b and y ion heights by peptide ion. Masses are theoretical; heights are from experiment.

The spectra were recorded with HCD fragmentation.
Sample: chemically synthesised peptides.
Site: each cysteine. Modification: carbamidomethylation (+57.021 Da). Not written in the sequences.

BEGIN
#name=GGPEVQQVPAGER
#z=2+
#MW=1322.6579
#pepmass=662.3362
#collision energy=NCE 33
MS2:
#1 884.46; 999 = y(8)+
#2 529.27; 979 = y(5)+
#3 756.40; 468 = y(7)+
#4 983.53; 424 = y(9)+
#5 175.12; 374 = y(1)+
#6 628.34; 335 = y(6)+
#7 341.15; 290 = b(4)+
#8 440.21; 133 = b(5)+
#9 605.31; 120 = y(11)++
#10 212.10; 105 = b(3)+
#11 1112.57; 98 = y(10)+
#12 304.16; 53 = y(2)+
#13 432.22; 52 = y(4)+
#14 795.40; 47 = b(8)+
#15 361.18; 35 = y(3)+
#16 568.27; 34 = b(6)+
#17 696.33; 28 = b(7)+
END

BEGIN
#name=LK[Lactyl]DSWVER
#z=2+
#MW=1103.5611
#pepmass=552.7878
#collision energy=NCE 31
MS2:
#1 791.37; 999 = y(6)+
#2 676.34; 297 = y(5)+
#3 991.48; 264 = y(7)+
#4 175.12; 216 = y(1)+
#5 314.21; 189 = b(2)+
#6 589.31; 109 = y(4)+
#7 496.25; 101 = y(7)++
#8 304.16; 81 = y(2)+
#9 429.23; 79 = b(3)+
#10 403.23; 68 = y(3)+
#11 801.41; 3 = b(6)+
#12 401.21; 3 = b(6)++
END

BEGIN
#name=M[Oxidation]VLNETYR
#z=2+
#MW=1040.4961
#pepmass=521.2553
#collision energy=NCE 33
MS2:
#1 795.40; 999 = y(6)+
#2 175.12; 742 = y(1)+
#3 682.32; 495 = y(5)+
#4 338.18; 215 = y(2)+
#5 247.11; 208 = b(2)+
#6 568.27; 129 = y(4)+
#7 439.23; 121 = y(3)+
#8 360.20; 117 = b(3)+
#9 894.47; 104 = y(7)+
#10 398.20; 63 = y(6)++
#11 603.28; 15 = b(5)+
#12 341.66; 13 = y(5)++
END

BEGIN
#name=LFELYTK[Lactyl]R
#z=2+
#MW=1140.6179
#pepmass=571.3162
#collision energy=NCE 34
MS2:
#1 881.47; 999 = y(6)+
#2 752.43; 668 = y(5)+
#3 639.35; 650 = y(4)+
#4 261.16; 423 = b(2)+
#5 175.12; 270 = y(1)+
#6 476.28; 249 = y(3)+
#7 1028.54; 237 = y(7)+
#8 390.20; 193 = b(3)+
#9 375.24; 63 = y(2)+
#10 320.18; 34 = y(4)++
#11 441.24; 28 = y(6)++
END

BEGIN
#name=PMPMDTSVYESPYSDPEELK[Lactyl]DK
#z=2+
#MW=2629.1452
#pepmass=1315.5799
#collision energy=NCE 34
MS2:
#1 930.48; 999 = y(7)+
#2 462.26; 274 = y(3)+
#3 229.10; 245 = b(2)+
#4 1392.65; 236 = y(11)+
#5 1479.68; 205 = y(12)+
#6 575.34; 150 = y(4)+
#7 704.38; 127 = y(5)+
#8 1771.79; 115 = y(14)+
#9 1132.54; 91 = y(9)+
END

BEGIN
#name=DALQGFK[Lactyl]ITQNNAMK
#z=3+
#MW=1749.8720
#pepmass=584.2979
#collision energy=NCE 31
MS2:
#1 806.38; 999 = y(7)+
#2 187.07; 619 = b(2)+
#3 919.47; 559 = y(8)+
#4 147.11; 366 = y(1)+
#5 705.33; 348 = y(6)+
#6 300.16; 338 = b(3)+
#7 577.28; 298 = y(5)+
#8 632.30; 188 = b(6)+
#9 278.15; 186 = y(2)+
#10 485.24; 167 = b(5)+
#11 428.21; 121 = b(4)+
#12 349.19; 105 = y(3)+
#13 1119.58; 93 = y(9)+
#14 403.69; 84 = y(7)++
#15 832.42; 61 = b(7)+
#16 726.37; 55 = y(12)++
#17 662.34; 44 = y(11)++
#18 945.50; 38 = b(8)+
#19 353.17; 37 = y(6)++
#20 1266.65; 35 = y(10)+
#21 1323.67; 27 = y(11)+
#22 460.24; 25 = y(8)++
#23 633.83; 23 = y(10)++
#24 1046.55; 19 = b(9)+
#25 416.71; 15 = b(7)++
#26 644.83; 14 = b(11)++
#27 802.89; 3 = b(14)++
#28 1288.65; 3 = b(11)+
END

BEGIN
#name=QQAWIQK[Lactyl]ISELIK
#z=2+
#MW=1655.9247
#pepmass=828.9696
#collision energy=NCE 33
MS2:
#1 1030.61; 999 = y(8)+
#2 1143.70; 910 = y(9)+
#3 589.36; 779 = y(5)+
#4 902.56; 600 = y(7)+
#5 1400.81; 569 = y(11)+
#6 257.12; 531 = b(2)+
#7 702.44; 488 = y(6)+
#8 328.16; 465 = b(3)+
#9 1329.78; 447 = y(10)+
#10 147.11; 396 = y(1)+
#11 260.20; 332 = y(2)+
#12 373.28; 250 = y(3)+
#13 502.32; 185 = y(4)+
#14 699.37; 127 = b(11)++
#15 514.24; 96 = b(4)+
#16 755.38; 85 = b(6)+
#17 955.50; 60 = b(7)+
#18 478.25; 47 = b(7)++
#19 627.32; 39 = b(5)+
#20 572.35; 28 = y(9)++
END

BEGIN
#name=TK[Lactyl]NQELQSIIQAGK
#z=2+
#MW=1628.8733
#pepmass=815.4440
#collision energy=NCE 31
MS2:
#1 302.17; 999 = b(2)+
#2 275.17; 522 = y(3)+
#3 1328.72; 501 = y(12)+
#4 403.23; 473 = y(4)+
#5 147.11; 445 = y(1)+
#6 416.21; 355 = b(3)+
#7 844.49; 295 = y(8)+
#8 673.32; 293 = b(5)+
#9 1086.62; 280 = y(10)+
#10 629.40; 273 = y(6)+
#11 957.57; 183 = y(9)+
#12 204.13; 160 = y(2)+
#13 544.27; 155 = b(4)+
#14 501.25; 153 = b(8)++
#15 1001.49; 107 = b(8)+
#16 1426.75; 14 = b(12)+
#17 914.46; 13 = b(7)+
#18 742.39; 7 = b(13)++
END

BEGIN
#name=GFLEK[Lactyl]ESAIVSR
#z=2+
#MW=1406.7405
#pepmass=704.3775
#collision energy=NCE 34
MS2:
#1 175.12; 999 = y(1)+
#2 205.10; 529 = b(2)+
#3 761.42; 383 = y(7)+
#4 632.37; 318 = y(6)+
#5 863.41; 293 = b(7)+
#6 361.22; 271 = y(3)+
#7 262.15; 219 = y(2)+
#8 318.18; 182 = b(3)+
#9 961.53; 159 = y(8)+
#10 573.81; 157 = b(10)++
#11 474.30; 151 = y(4)+
END

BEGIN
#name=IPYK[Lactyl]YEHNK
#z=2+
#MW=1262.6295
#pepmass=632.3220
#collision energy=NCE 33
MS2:
#1 575.78; 999 = y(8)++
#2 1053.50; 347 = y(7)+
#3 890.44; 270 = y(6)+
#4 1150.55; 212 = y(8)+
#5 690.32; 208 = y(5)+
#6 261.16; 189 = y(2)+
#7 398.21; 142 = y(3)+
#8 527.25; 129 = y(7)++
#9 527.26; 129 = y(4)+
#10 211.14; 79 = b(2)+
#11 147.11; 77 = y(1)+
#12 866.43; 31 = b(6)+
#13 1003.49; 24 = b(7)+
END